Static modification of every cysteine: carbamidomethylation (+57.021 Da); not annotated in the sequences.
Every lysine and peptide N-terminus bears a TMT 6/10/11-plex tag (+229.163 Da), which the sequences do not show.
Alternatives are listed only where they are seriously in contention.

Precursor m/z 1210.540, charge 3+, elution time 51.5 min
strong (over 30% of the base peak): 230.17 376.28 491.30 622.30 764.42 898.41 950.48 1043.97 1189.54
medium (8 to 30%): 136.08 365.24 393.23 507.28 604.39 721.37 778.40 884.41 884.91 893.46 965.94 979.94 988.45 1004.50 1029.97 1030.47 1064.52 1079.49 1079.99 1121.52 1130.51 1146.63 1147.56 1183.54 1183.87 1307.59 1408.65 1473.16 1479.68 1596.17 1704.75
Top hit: YNDVGSRPESACTEYQATCM[Oxidation]NGECIDK
Assignment confidence: near certain
Modified residues: oxidation on M20; Formula: C142[13C]8H235N39[15N]2O55S4; Theoretical neutral mass: 3628.5944 Da; Matched intensity: 71%; Cleavages seen: 16 of 26; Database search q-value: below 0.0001; Organism: Drosophila melanogaster; Precursor neutral mass: 3628.598 Da; Residues the ladder does not order: S6-E14, T18-M20
Ion assignments: 376.28 y1 +K; 491.30 y2 +D; 604.39 y3 +I; 764.42 y4 +C; 893.46 y5 +E; 950.48 y6 +G; 1064.52 y7 +N; 393.23 b1 +Y; 507.28 b2 +N; 622.30 b3 +D; 721.37 b4 +V; 778.40 b5 +G; 898.41 b14^2; 979.94 b15^2 +Y; 1043.97 b16^2 +Q; 1079.49 b17^2 +A; 1147.56 y8-64; 1307.59 y9-64; 1408.65 y10-64; 1479.68 y11-64; 1004.50 b7-17; 365.24 a1; 136.08 imm(Y); 230.17 tag ion; 1079.99 b17^2 iso1

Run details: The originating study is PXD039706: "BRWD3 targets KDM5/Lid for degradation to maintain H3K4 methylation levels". The sample derives from Drosophila melanogaster. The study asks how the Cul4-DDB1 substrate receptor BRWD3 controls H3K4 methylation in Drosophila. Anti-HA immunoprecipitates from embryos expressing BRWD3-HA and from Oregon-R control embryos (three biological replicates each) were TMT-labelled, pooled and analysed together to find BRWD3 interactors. The sample: material: embryos; time: 18-24 h after egg laying; extract: anti-HA immunoprecipitation; mixed conditions: BRWD3-HA IP and Oregon-R control IP, 3 replicates each. The protein sample was treated with trypsin for digestion. The peptide ions were fragmented by HCD; the mass spectrometer was Orbitrap Fusion.